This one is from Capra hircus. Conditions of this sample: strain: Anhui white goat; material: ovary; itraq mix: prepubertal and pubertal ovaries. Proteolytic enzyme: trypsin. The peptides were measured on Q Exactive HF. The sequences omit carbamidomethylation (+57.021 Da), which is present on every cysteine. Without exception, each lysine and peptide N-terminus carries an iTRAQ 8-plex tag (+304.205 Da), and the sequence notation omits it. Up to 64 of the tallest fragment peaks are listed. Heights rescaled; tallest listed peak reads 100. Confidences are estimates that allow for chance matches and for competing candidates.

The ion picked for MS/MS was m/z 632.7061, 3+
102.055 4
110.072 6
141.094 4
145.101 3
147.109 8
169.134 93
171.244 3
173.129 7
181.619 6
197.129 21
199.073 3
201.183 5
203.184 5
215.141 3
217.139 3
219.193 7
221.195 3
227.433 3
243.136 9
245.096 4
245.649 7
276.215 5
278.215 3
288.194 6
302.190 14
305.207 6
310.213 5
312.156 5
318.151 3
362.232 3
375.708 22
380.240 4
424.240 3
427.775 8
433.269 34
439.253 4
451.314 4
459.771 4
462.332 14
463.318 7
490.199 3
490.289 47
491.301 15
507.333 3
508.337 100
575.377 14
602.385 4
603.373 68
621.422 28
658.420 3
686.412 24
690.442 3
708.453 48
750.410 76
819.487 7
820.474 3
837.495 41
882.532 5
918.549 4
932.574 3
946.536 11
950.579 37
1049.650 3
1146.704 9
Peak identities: none
Interpretation: not identified
Observed mass: 1895.096 Da